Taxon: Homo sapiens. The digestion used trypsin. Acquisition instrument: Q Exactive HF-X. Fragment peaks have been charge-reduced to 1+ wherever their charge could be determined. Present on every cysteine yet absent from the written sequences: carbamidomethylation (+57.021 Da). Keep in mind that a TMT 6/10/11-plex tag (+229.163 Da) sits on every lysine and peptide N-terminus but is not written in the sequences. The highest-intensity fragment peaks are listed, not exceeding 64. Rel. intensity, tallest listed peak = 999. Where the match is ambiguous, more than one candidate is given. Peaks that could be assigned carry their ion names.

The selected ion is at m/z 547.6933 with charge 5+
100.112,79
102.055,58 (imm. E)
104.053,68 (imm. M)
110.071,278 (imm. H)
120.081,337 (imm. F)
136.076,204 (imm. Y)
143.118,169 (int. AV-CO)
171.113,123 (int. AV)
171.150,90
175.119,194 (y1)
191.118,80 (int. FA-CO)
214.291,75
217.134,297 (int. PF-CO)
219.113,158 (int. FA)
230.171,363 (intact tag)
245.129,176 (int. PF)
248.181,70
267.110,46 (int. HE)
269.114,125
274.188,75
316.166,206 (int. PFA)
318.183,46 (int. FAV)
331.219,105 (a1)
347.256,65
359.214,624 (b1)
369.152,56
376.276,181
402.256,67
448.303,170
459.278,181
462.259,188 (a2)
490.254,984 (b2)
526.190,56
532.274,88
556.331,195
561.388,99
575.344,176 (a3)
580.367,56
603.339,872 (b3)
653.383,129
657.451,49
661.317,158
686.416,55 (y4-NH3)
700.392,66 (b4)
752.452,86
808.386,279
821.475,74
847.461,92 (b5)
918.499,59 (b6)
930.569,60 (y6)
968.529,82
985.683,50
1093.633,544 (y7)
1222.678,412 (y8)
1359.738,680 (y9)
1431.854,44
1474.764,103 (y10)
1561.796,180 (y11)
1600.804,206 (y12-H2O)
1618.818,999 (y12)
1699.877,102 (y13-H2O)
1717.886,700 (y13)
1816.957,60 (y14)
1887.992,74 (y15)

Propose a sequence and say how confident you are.
EMIPFAVVGSDHEYQVNGKR (prob. 99%)